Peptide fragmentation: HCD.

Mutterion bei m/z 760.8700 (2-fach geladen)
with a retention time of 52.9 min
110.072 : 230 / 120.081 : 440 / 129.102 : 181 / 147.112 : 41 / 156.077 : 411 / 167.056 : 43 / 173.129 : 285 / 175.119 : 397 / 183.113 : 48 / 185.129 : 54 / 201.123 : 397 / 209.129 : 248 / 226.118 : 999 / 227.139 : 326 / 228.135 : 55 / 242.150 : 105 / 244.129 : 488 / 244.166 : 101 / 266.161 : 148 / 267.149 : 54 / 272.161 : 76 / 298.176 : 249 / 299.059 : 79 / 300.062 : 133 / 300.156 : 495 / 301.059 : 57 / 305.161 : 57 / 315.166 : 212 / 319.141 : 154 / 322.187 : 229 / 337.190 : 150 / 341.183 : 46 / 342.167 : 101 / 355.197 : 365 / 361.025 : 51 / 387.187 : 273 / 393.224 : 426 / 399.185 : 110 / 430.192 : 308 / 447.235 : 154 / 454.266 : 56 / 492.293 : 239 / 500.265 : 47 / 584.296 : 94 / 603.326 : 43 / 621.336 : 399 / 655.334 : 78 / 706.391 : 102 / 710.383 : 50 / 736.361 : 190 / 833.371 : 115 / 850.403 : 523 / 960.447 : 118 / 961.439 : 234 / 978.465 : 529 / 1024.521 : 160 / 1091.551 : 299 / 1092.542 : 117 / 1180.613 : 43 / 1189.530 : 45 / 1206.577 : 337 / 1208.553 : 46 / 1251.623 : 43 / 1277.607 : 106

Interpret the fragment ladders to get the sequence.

Precursor record: m/z 760.8700 | charge 2+ | neutral mass 1519.725 Da.

y ladder (C-terminus first), start = water + proton (19.018):
y1 175.119: +156.101 = R
y2 322.187: +147.068 = F
y3 393.224: +71.037 = A
y4 492.293: +99.069 = V
y5 621.336: +129.043 = E
y6 736.361: +115.025 = D
y7 850.403: +114.042 = N
y8 978.465: +128.062 = Q
y9 1091.551: +113.086 = L/I
y10 1206.577: +115.026 = D
y11 1277.607: +71.030 = A
Mass difference, last y ion to MH+: 243.13 = possibly D + K, or R + S (order not shown)

From a start of one proton (1.007), the b ions read from the N-terminal end:
b2 244.129: +243.122 = possibly D + K, or R + S (order not shown)
b3 315.166: +71.037 = A
b4 430.192: +115.026 = D

Putting the steps together: (243.122 Da)ADLQNDEVAFR. This is not a full sequence. I and L are not distinguished.

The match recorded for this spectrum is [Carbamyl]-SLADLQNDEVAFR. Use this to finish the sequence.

243.122 Da is [Carbamyl]-SL, whose residues add up to 243.122.
Whole peptide: calculated 1519.727 Da, measured 1519.725.

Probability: 0.99
Labelled peaks: {"120.081": "F immonium", "175.119": "y1", "185.129": "internal-LA", "226.118": "b2-H2O", "242.150": "internal-LQ", "244.129": "b2", "300.156": "internal-LAD", "305.161": "y2-NH3", "315.166": "b3", "322.187": "y2", "393.224": "y3", "430.192": "b4", "492.293": "y4", "603.326": "y5-H2O", "621.336": "y5", "736.361": "y6", "833.371": "y7-NH3", "850.403": "y7", "960.447": "y8-H2O", "961.439": "y8-NH3", "978.465": "y8", "1091.551": "y9", "1206.577": "y10", "1277.607": "y11"}